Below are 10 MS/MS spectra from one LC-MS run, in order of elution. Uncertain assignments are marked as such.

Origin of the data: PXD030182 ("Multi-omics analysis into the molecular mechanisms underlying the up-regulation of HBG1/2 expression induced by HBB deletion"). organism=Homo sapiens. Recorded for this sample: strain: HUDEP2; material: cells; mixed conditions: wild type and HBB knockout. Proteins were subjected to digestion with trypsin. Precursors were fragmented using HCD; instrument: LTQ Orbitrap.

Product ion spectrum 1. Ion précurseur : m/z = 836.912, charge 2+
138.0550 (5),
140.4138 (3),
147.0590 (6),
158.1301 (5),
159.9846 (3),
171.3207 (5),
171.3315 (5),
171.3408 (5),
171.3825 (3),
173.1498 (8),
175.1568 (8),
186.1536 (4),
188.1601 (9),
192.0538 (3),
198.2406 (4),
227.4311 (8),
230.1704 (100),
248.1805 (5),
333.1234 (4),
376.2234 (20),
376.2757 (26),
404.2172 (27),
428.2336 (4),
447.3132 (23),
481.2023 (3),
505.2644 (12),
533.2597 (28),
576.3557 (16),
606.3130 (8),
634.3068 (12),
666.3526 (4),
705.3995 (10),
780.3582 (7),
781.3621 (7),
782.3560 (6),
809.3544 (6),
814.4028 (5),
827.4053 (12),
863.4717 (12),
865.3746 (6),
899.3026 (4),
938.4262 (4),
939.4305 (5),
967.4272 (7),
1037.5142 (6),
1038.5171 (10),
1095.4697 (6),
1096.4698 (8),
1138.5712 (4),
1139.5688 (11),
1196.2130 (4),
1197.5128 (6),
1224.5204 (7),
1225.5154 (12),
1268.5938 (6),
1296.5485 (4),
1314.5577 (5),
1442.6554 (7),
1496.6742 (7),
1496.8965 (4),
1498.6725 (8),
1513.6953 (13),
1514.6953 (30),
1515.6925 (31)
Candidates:
#1 [+229.1629]-C[+71.0371]ETC[+71.0371]GTEEAK[+229.1629] picked at isotope +2 90%
Organism: Homo sapiens
Matched peaks:
y_1	376.2757
y_2	447.3132
y_3	576.3557
y_4	705.3995
y_6	863.4717
y_7	1037.5142
y_8	1138.5712
b_1	404.2172
b_2	533.2597
b_3	634.3068
b_5	865.3746
b_7	1095.4697
a_1	376.2234
a_2	505.2644
a_3	606.3130
precursor-NH3(2+)	827.4053
internal TC[+71.0371]G	333.1234
whole tag	230.1704
y_7+i	1038.5171
b_7+i	1096.4698
y_8+i	1139.5688

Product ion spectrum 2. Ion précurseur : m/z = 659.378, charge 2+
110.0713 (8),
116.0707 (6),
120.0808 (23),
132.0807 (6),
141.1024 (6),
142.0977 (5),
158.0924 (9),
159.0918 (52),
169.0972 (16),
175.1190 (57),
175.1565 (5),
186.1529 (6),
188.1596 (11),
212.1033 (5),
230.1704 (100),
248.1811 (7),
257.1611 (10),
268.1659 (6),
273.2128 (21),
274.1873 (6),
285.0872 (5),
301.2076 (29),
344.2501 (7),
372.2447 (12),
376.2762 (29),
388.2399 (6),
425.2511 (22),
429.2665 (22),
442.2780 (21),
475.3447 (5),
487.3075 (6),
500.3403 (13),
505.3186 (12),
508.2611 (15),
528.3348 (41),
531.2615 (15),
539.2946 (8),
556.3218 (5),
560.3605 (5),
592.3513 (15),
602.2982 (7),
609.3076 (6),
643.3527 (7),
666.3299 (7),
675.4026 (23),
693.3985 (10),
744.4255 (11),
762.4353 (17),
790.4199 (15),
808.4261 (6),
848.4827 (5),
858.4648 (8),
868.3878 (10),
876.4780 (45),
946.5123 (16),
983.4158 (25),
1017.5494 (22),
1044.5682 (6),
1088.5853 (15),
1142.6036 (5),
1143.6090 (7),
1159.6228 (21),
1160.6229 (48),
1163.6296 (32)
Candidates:
#1 [+229.1629]-AAGVFSNPAVR 99%
Organism: Homo sapiens
Matched peaks:
y_1	175.1190
y_2	274.1873
y_4	442.2780
y_5	556.3218
y_6	643.3527
y_7	790.4199
y_9	946.5123
y_10	1017.5494
b_1	301.2076
b_2	372.2447
b_3	429.2665
b_4	528.3348
b_5	675.4026
b_6	762.4353
b_7	876.4780
b_9	1044.5682
y_1-NH3	158.0924
y_2-NH3	257.1611
y_4-NH3	425.2511
y_5-NH3	539.2946
b_6-H2O	744.4255
b_7-H2O	858.4648
a_1	273.2128
a_2	344.2501
a_4	500.3403
a_7	848.4827
internal PA-CO	141.1024
internal PA	169.0972
internal NP	212.1033
internal PAV	268.1659
immonium F	120.0808
whole tag	230.1704

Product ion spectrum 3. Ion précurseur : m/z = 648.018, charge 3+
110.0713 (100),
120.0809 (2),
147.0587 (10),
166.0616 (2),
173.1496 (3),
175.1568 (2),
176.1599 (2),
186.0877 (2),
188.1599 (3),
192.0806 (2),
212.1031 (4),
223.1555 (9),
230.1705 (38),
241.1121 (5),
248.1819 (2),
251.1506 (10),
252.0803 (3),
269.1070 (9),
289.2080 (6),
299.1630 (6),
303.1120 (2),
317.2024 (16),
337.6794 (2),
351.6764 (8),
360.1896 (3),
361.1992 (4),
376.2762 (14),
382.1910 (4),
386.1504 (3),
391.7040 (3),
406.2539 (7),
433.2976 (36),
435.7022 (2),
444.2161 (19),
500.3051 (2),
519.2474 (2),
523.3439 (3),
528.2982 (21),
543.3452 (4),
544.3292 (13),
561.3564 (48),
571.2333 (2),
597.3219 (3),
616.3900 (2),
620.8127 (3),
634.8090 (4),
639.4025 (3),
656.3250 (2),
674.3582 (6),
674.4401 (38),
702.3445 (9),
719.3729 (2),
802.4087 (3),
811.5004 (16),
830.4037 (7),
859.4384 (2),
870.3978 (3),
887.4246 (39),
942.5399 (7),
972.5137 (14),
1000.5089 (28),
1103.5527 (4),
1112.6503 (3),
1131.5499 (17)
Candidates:
#1 [+229.1629]-SPNC[+71.0371]QGLMHLQGK[+229.1629] 90%
Organism: Homo sapiens
Matched peaks:
y_1	376.2762
y_2	433.2976
y_3	561.3564
y_4	674.4401
y_5	811.5004
y_5(2+)	406.2539
y_6	942.5399
y_8	1112.6503
b_1	317.2024
b_3	528.2982
b_4	702.3445
b_5	830.4037
b_6	887.4246
b_7	1000.5089
b_8	1131.5499
b_9(2+)	634.8090
y_3-H2O	543.3452
y_3-NH3	544.3292
b_6-NH3	870.3978
a_1	289.2080
a_3	500.3051
a_5	802.4087
a_7	972.5137
a_8	1103.5527
internal QG	186.0877
internal PN	212.1031
internal HL-CO	223.1555
internal MH-CO	241.1121
internal HL	251.1506
internal MH	269.1070
internal C[+71.0371]Q	303.1120
internal LMH	382.1910
internal PNC[+71.0371]	386.1504
internal PNC[+71.0371]QG	571.2333
immonium H	110.0713
whole tag	230.1705

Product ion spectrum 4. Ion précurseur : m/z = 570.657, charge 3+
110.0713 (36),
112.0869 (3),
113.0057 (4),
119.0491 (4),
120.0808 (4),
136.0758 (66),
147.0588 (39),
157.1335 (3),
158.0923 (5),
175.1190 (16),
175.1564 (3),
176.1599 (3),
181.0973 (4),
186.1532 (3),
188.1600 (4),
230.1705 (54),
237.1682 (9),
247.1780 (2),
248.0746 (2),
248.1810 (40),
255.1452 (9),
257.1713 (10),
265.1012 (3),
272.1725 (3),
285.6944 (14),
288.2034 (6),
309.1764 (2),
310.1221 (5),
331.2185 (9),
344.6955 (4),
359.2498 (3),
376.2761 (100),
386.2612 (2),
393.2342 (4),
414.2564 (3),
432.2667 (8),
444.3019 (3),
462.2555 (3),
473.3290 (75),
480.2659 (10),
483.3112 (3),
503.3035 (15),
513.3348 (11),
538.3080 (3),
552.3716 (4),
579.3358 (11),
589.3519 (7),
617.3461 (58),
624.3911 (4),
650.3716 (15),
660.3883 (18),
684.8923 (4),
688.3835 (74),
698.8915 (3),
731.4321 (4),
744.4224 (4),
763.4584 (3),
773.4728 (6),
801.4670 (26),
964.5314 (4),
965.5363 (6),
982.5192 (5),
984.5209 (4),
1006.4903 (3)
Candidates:
#1 [+229.1629]-TTANAIYC[+71.0371]PPK[+229.1629] picked at isotope +2 90%
Organism: Homo sapiens
Matched peaks:
y_1	376.2761
y_2	473.3290
y_2(2+)	237.1682
y_3(2+)	285.6944
y_4	744.4224
b_1	331.2185
b_2	432.2667
b_3	503.3035
b_4	617.3461
b_5	688.3835
b_6	801.4670
b_7	964.5314
y_1-NH3	359.2498
y_3-H2O	552.3716
b_2-H2O	414.2564
a_4	589.3519
a_5	660.3883
a_6	773.4728
immonium Y	136.0758
whole tag	230.1705
b_7+i	965.5363

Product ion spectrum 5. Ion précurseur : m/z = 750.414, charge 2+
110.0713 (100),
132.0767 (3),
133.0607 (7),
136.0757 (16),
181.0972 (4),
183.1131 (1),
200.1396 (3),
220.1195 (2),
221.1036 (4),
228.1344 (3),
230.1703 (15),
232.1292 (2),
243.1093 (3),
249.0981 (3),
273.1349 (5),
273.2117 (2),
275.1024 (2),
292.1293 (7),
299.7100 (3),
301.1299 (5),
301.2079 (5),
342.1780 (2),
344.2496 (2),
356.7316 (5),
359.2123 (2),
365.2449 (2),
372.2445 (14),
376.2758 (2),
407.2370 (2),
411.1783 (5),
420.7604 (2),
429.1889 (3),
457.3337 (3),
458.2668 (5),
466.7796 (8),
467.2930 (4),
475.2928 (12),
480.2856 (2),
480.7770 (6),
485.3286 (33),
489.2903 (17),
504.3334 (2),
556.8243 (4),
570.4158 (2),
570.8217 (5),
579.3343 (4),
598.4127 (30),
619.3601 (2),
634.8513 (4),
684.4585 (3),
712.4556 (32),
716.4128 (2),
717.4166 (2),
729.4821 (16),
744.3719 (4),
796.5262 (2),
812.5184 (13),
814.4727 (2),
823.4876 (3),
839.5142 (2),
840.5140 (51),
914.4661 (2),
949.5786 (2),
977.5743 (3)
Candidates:
#1 [+229.1629]-AALLNQHYQVN 99%
Organism: Homo sapiens
Matched peaks:
y_1	133.0607
y_2	232.1292
b_1	301.2079
b_2	372.2445
b_3	485.3286
b_4	598.4127
b_5	712.4556
b_6	840.5140
b_7	977.5743
b_7(2+)	489.2903
b_8(2+)	570.8217
b_9(2+)	634.8513
y_3-H2O	342.1780
b_6-NH3	823.4876
b_7-H2O(2+)	480.2856
b_7-NH3(2+)	480.7770
a_1	273.2117
a_2	344.2496
a_3	457.3337
a_4	570.4158
a_5	684.4585
a_6	812.5184
a_7	949.5786
internal LN-CO	200.1396
internal LN	228.1344
internal NQ	243.1093
internal HY-CO	273.1349
internal YQ	292.1293
internal HY	301.1299
internal QHY	429.1889
immonium H	110.0713
immonium Y	136.0757
whole tag	230.1703

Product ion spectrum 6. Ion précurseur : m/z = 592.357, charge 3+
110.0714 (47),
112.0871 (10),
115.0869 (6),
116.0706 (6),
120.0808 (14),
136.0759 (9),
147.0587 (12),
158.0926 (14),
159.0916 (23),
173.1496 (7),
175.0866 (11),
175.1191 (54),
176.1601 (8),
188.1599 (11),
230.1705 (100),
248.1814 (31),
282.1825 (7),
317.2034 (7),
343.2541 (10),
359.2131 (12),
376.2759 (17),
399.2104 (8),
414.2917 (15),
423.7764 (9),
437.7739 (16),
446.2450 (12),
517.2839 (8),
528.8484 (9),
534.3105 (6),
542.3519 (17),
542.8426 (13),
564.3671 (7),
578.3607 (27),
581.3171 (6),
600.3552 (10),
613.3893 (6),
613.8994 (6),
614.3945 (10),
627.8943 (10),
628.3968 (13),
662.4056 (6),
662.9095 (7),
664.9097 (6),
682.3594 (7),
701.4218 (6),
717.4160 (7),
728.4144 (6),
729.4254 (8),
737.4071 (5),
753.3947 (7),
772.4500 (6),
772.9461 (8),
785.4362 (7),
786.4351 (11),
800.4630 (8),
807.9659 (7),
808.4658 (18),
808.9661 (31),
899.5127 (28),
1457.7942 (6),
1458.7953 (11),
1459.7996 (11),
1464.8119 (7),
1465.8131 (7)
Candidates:
#1 [+229.1629]-SEAK[+229.1629]PLAVC[+71.0371]LGR picked at isotope +2 90%
Organism: Homo sapiens
Matched peaks:
y_1	175.1191
y_8	899.5127
b_1	317.2034
b_2	446.2450
b_3	517.2839
b_4(2+)	437.7739
b_6(2+)	542.8426
b_7(2+)	578.3607
b_8(2+)	627.8943
y_1-NH3	158.0926
y_7-NH3	785.4362
internal PLA	282.1825
immonium R-NH3	112.0871
whole tag	230.1705
b_8(2+)+i	628.3968
y_7-NH3+i	786.4351

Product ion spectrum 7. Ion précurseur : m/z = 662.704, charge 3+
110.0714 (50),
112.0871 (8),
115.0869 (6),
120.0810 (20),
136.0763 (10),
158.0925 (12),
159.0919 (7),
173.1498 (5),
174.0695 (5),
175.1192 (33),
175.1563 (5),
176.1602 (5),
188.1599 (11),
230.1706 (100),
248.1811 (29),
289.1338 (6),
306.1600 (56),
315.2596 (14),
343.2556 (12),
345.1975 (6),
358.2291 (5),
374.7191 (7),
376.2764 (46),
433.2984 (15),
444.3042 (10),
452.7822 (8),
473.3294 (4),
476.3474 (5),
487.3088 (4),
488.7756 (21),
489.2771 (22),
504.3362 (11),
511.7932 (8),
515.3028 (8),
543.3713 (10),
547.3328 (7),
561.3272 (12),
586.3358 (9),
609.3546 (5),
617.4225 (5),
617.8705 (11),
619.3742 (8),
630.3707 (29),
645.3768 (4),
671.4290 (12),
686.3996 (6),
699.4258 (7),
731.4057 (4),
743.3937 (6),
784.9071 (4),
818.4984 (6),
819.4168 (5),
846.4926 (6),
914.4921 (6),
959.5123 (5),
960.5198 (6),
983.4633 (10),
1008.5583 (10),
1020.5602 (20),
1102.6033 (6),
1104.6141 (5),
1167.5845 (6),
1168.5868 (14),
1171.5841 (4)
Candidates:
#1 [+229.1629]-GAFSRLDPTGTFEK[+229.1629] picked at isotope +2 75%
#2 something else 25%
Matched peaks:
y_1	376.2764
y_7	1008.5583
b_2	358.2291
b_5(2+)	374.7191
b_7(2+)	488.7756
y_2-H2O	487.3088
b_5-NH3	731.4057
b_7-NH3	959.5123
immonium R-NH3	112.0871
immonium F	120.0810
whole tag	230.1706
b_7(2+)+i	489.2771
b_7-NH3+i	960.5198

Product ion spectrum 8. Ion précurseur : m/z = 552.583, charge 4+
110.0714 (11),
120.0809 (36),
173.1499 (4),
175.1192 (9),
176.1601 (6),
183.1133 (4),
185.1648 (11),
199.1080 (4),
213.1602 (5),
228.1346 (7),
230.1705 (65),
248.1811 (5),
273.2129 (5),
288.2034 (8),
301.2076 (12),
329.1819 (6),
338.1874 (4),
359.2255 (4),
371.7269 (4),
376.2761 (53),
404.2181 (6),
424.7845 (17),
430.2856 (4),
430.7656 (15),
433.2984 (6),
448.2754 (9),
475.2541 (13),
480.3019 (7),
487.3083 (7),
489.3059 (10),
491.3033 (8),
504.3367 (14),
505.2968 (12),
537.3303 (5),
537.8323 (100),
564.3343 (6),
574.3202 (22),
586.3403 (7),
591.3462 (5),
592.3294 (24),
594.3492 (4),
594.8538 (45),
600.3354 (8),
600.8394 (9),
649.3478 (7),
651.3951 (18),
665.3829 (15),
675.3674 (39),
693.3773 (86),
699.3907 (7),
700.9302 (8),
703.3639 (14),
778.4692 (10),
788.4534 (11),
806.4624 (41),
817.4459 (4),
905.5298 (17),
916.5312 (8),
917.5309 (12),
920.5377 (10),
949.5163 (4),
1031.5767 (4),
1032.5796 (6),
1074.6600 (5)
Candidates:
#1 [+229.1629]-AFGSTIVINPEK[+229.1629]DK[+229.1629] picked at isotope +1 99%
Organism: Homo sapiens
Matched peaks:
y_1	376.2761
y_2	491.3033
y_3(2+)	424.7845
y_4(2+)	489.3059
y_5	1074.6600
y_5(2+)	537.8323
y_6(2+)	594.8538
y_7(2+)	651.3951
y_8(2+)	700.9302
b_1	301.2076
b_2	448.2754
b_3	505.2968
b_4	592.3294
b_5	693.3773
b_6	806.4624
b_7	905.5298
y_4-H2O(2+)	480.3019
y_6-NH3(2+)	586.3403
b_4-H2O	574.3202
b_5-H2O	675.3674
b_6-H2O	788.4534
a_1	273.2129
a_4	564.3343
a_5	665.3829
a_6	778.4692
internal IV-CO	185.1648
internal IV	213.1602
internal IN	228.1346
internal EK[+229.1629]	487.3083
internal PEK[+229.1629]D	699.3907
immonium F	120.0809
whole tag	230.1705

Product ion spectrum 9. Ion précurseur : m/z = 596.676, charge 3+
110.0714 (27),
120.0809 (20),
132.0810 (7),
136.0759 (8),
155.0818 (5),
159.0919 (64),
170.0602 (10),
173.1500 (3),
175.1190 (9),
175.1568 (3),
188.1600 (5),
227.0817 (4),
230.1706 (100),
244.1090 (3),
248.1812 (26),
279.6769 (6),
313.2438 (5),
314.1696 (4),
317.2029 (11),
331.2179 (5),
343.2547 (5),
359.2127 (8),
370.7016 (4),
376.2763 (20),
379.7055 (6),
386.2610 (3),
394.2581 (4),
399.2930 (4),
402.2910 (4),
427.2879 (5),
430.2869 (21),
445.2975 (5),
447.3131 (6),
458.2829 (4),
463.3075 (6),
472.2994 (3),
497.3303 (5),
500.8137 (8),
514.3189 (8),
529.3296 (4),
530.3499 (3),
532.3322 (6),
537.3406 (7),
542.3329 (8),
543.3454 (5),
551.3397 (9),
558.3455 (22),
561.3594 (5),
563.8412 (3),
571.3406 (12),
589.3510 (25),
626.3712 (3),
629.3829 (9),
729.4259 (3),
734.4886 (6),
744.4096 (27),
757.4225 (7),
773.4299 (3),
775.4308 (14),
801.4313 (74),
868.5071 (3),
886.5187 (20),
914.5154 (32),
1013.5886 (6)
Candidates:
#1 [+229.1629]-SIQADGLVWGS[-18.0106]SK[+229.1629] 45%
#2 [+229.1629]-SIQADGLVWGSS[-18.0106]K[+229.1629] 45%
The site of the modification is ambiguous.
Organism: Homo sapiens
Matched peaks, assuming the first:
y_1	376.2763
y_2	463.3075
y_3	532.3322
y_4	589.3510
y_5	775.4308
b_1	317.2029
b_2	430.2869
b_3	558.3455
b_4	629.3829
b_5	744.4096
b_6	801.4313
b_7	914.5154
b_8	1013.5886
y_2-H2O	445.2975
y_3-H2O	514.3189
y_4-H2O	571.3406
y_5-H2O	757.4225
y_5-NH3(2+)	379.7055
a_2	402.2910
a_3	530.3499
a_7	886.5187
internal WG	244.1090
immonium W	159.0919
whole tag	230.1706

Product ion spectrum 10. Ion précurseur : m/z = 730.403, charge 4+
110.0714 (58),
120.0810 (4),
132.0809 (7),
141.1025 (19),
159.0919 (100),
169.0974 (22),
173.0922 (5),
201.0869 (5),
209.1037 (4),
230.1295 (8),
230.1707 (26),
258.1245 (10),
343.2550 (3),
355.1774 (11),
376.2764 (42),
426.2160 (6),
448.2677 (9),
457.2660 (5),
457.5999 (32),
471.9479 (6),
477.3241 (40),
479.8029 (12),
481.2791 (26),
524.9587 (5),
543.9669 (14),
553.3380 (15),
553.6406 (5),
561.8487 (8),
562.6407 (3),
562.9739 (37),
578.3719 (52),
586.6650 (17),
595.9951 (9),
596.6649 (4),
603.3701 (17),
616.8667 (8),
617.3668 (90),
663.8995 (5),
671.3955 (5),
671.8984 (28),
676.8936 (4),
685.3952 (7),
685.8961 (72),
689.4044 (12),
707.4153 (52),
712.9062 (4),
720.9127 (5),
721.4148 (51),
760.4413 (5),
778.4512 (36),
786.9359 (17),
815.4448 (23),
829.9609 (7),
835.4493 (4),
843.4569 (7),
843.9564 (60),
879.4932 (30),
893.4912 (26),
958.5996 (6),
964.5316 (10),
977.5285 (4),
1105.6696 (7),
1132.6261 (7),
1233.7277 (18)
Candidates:
#1 [+229.1629]-LK[+229.1629]EEFQHAMGGVPAWAETTK[+229.1629] picked at isotope +1 99%
Organism: Homo sapiens
Matched peaks:
y_1	376.2764
y_2	477.3241
y_3	578.3719
y_4	707.4153
y_5	778.4512
y_6	964.5316
y_8	1132.6261
b_1	343.2550
b_4	958.5996
b_4(2+)	479.8029
b_5	1105.6696
b_5(2+)	553.3380
b_6	1233.7277
b_6(2+)	617.3668
b_7(2+)	685.8961
b_7(3+)	457.5999
b_8(2+)	721.4148
b_8(3+)	481.2791
b_9(2+)	786.9359
b_9(3+)	524.9587
b_10(2+)	815.4448
b_10(3+)	543.9669
b_11(2+)	843.9564
b_11(3+)	562.9739
b_12(2+)	893.4912
b_12(3+)	595.9951
b_14(2+)	977.5285
y_4-H2O	689.4044
y_5-H2O	760.4413
b_7-H2O(2+)	676.8936
b_8-NH3(2+)	712.9062
b_11-NH3(2+)	835.4493
internal PA-CO	141.1025
internal PA	169.0974
internal AE-CO	173.0922
internal AE	201.0869
internal HA	209.1037
internal AW-CO	230.1295
internal AW	258.1245
internal PAW	355.1774
internal PAWA	426.2160
immonium H	110.0714
immonium F	120.0810
immonium W	159.0919
whole tag	230.1707